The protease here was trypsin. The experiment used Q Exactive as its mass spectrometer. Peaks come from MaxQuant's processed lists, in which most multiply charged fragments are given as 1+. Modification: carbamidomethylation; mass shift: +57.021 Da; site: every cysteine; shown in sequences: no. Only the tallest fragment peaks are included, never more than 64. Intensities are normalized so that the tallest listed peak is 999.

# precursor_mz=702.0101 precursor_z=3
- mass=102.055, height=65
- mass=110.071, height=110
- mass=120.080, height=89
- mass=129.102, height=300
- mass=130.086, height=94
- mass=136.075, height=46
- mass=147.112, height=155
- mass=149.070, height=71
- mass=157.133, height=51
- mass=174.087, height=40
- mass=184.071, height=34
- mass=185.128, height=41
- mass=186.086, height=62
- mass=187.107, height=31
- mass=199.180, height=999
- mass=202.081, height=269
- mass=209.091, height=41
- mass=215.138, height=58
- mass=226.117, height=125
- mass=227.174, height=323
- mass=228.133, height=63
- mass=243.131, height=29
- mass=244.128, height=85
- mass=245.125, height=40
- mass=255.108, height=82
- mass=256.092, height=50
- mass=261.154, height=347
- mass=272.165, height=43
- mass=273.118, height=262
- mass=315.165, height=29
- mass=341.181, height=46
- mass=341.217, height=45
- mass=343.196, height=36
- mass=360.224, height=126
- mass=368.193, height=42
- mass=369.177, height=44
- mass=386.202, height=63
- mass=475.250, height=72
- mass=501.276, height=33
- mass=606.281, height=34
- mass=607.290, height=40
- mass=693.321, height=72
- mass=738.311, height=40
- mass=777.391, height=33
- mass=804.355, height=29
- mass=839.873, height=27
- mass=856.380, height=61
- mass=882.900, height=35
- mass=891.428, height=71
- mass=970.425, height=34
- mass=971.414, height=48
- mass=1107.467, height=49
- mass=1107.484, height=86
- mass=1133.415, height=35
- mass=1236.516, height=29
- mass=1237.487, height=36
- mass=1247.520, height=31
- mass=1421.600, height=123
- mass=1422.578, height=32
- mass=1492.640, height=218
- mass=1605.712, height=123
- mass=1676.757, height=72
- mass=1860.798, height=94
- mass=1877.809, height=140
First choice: LLNSAIANAEHNYSMDVNK, probability 0.99
Molecular formula: C89H142N26O31S; Backbone bonds with an ion: 16 of 18; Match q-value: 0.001
Identified fragments: 199.180: a2, 261.154: y2, 227.174: b2, 129.102: y1-H2O, 202.081: internal NS, 273.118: internal NSA, 1492.640: y13, 147.112: y1, 1877.809: y17, 360.224: y3, 1421.600: y12, 1605.712: y14, 110.071: immonium H, 130.086: y1-NH3, 1860.798: y17-NH3, 1107.484: y9, 244.128: y2-NH3, 255.108: internal NSA-H2O, 693.321: y6, 475.250: y4, 1676.757: y15, 102.055: immonium E, 228.133: internal LN, 386.202: internal LNSA, 186.086: internal AN, 856.380: y7, 157.133: internal AI-CO, 136.075: immonium Y, 341.217: b3, 185.128: internal AI, 174.087: internal NS-CO, 738.311: y13-NH3^2, 343.196: y3-NH3, 970.425: y8, 184.071: internal NS-H2O, 606.281: y5, 315.165: internal LNS, 1236.516: y10